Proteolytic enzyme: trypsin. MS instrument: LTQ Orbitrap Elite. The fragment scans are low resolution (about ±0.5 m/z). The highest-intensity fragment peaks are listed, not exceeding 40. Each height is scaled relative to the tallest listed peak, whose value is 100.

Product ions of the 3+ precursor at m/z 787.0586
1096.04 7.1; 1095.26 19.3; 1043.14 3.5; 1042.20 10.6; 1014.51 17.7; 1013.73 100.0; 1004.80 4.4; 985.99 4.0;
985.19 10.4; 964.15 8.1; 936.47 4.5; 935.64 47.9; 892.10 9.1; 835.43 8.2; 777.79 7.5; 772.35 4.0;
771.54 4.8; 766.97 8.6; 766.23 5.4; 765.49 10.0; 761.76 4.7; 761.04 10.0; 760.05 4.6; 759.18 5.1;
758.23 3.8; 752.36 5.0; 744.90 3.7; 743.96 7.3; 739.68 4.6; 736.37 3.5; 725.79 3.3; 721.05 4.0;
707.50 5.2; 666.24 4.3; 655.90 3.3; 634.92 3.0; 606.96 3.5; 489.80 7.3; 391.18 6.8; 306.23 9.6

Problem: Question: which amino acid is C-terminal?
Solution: Lysine (K)

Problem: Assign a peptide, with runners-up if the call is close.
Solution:
- [Carbamidomethyl]-LYGVSLC[Carbamidomethyl]QAILDETKGDYEK (85%)
- other (15%)

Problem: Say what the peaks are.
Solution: 306.23 a2 or y5++; 391.18 b3; 655.90 y11++; 835.43 y14++; 892.10 y15++; 935.64 y16++; 985.19 y17++; 1013.73 y18++; 1042.20 b18++; 1095.26 y19++